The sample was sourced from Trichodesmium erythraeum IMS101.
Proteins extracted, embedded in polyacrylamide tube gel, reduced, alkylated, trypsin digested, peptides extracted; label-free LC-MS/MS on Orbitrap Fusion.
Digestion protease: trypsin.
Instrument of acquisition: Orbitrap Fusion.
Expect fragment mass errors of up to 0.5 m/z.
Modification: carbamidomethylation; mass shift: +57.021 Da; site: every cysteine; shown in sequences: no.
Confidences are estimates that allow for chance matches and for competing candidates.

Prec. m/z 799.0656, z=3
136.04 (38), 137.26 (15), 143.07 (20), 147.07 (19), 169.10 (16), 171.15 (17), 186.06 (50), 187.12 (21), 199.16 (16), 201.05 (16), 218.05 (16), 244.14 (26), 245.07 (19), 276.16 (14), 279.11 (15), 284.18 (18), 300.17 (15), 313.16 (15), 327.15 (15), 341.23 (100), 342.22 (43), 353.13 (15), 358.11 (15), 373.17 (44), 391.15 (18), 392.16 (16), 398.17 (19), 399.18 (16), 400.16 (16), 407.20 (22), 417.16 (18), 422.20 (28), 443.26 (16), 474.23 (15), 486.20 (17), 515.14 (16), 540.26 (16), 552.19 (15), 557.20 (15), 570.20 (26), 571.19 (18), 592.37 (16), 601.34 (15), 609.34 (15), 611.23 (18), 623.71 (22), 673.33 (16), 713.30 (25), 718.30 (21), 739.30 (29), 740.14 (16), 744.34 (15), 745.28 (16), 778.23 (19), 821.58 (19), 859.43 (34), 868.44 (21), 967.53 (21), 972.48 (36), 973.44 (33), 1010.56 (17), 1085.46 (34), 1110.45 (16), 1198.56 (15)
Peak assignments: imm. Y at 136.04; y1 at 147.07; b2 at 186.06; y2 at 276.16; y3 at 373.17; y5 at 673.33; y6 at 744.34; y7 at 859.43; b7 at 868.44; y16^2+ at 967.53; y8 at 972.48; y9 at 1085.46; y10 at 1198.56
Possible identities:
1) ANIYENYIDTLLLDAYHPEK: confident
Calculated monoisotopic mass: 2394.1743 Da | Error: +0.3 ppm | Explained intensity: 26% | Backbone bonds with an ion: 12 of 19 | Protein match: N-(5'-phosphoribosyl)anthranilate isomerase (trpF, Q10XS2) | Observed mass: 2394.175 Da | Residues the ladder does not order: A1-N2, I3-Y4, E5-Y7, I8-T10, Y16-H17